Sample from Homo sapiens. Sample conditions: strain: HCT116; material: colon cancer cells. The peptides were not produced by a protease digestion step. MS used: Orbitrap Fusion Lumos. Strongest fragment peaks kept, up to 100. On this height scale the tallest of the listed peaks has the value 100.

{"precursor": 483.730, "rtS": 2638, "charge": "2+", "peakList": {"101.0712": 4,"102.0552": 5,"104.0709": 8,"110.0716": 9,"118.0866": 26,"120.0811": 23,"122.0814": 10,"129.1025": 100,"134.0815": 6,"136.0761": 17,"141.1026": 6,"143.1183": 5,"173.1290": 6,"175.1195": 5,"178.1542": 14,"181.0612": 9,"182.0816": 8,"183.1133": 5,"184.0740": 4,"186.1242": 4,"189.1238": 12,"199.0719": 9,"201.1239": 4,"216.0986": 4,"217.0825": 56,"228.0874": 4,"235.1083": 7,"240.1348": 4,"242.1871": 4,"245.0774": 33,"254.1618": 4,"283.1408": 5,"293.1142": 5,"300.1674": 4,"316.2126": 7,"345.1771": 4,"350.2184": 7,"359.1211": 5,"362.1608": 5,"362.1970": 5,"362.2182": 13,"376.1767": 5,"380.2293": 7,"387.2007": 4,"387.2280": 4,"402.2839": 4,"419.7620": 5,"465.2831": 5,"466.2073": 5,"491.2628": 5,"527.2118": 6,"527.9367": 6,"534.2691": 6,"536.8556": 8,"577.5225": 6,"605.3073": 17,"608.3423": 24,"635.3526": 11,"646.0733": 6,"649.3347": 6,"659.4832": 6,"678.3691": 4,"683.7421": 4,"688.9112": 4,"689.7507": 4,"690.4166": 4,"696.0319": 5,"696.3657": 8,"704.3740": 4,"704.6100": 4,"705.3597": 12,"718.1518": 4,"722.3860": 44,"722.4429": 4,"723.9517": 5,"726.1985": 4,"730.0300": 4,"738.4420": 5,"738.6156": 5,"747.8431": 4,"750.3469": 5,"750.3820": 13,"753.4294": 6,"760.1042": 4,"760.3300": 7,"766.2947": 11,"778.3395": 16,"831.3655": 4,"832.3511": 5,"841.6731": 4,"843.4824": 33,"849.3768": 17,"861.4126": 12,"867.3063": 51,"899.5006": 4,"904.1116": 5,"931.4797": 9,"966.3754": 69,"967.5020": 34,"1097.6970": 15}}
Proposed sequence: DENGKSFAV (0.98)
Matched intensity: 29%
Backbone bonds with an ion: 4 of 8
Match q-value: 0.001
Protein match: DNA excision repair protein ERCC-6-like 2 (ERCC6L2, Q5T890)
Location: 45-53
Residues whose order the peaks leave open: D1-E2, G4-F7
Ions assigned: 102.06 imm E, 118.09 y1, 120.08 imm F, 189.12 y2, 217.08 a2, 245.08 b2, 300.17 internal-NGK, 359.12 b3, 387.20 internal-NGKS, 527.21 b5-NH3, 608.34 y6, 704.37 y7-H2O, 705.36 y7-NH3, 722.39 y7, 750.35 a7, 760.33 b7-H2O, 778.34 b7, 831.37 b8-H2O, 832.35 b8-NH3, 849.38 b8